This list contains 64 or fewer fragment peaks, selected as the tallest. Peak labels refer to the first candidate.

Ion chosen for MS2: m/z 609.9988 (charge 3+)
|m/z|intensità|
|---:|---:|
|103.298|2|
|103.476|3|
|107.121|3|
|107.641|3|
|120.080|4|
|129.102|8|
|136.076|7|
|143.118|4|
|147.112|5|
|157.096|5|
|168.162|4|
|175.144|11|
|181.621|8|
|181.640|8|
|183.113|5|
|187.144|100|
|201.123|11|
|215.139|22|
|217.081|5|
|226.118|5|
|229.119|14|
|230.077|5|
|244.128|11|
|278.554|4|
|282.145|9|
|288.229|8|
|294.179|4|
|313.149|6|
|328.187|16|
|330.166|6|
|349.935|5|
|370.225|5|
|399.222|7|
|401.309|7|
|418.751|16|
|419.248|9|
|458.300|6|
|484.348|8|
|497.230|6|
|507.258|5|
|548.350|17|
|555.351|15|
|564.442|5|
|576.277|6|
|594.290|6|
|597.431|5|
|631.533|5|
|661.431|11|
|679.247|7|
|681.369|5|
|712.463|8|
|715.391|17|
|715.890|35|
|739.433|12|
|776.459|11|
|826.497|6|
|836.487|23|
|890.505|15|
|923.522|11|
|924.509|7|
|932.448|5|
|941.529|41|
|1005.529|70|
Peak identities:
147.112 → y1
458.300 → y4
555.351 → y5
739.433 → y7
370.225 → y7^2
836.487 → y8
418.751 → y8^2
923.522 → y9
715.391 → y14^2
229.119 → b2
328.187 → b3
399.222 → b4
129.102 → y1-H2O
201.123 → a2
282.145 → PPS internal
313.149 → SPQ internal
507.258 → PPSPQ internal
594.290 → PPSPQS internal
Proposed sequence: LDVAPPSPQSPPSPPTLK
Match confidence: 99%
PTMs: none
Chemical formula: C83H134N20O26
Calculated monoisotopic mass: 1826.9778 Da
Share of listed intensity explained: 27%
Precursor neutral mass: 1826.975 Da
Residues the ladder does not order: L1-D2, P5-Q9, P12-S13, P15-L17

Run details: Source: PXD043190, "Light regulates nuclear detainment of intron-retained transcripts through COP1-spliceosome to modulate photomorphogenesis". The sample was prepared from Arabidopsis thaliana. Conditions of this sample: genotype: DCS2 overexpression (YFP tag); treatment: immunoprecipitation bait DCS2 (YFP tag). Protein digestion was performed with trypsin. Which instrument and fragmentation? Orbitrap Fusion and HCD.